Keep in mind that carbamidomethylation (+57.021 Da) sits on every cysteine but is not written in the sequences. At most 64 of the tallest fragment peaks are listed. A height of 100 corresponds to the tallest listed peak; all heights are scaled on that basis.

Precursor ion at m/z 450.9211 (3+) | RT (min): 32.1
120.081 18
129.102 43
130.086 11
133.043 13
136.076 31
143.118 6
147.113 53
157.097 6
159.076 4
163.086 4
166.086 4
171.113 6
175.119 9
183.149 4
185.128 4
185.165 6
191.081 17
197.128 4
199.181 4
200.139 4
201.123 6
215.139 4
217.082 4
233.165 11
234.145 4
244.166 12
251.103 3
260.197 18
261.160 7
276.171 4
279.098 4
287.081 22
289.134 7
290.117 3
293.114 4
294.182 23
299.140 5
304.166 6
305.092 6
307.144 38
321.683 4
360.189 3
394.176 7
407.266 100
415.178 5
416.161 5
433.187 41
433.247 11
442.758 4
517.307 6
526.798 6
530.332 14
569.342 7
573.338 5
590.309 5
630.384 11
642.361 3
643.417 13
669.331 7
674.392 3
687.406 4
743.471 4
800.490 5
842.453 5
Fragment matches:
y1	147.113
y5	669.331
b2	200.139
b6	569.342
y1-H2O	129.102
y1-NH3	130.086
y3-NH3	360.189
b6-H2O^2	276.171
immonium Y	136.076
Proposed peptides:
1) KAQIGAIYEMVK, 0.90
Elemental formula: C61H103N15O17S
Theoretical neutral mass: 1349.7377 Da
Precursor error: +2.8 ppm
Matched intensity: 23%
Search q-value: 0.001

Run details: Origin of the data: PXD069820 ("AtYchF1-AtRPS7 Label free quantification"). Source species: Arabidopsis thaliana. Total protein from 11-day-old whole seedlings, chloroform-methanol precipitation, urea lysis, DTT/iodoacetamide, overnight tryptic digestion, C18 desalting; label-free LC-MS/MS on an Orbitrap Fusion Lumos. Sample details: material: whole seedlings; time: 11 days old. The proteins had been digested by trypsin. MS instrument: Orbitrap Fusion Lumos | fragmentation: HCD.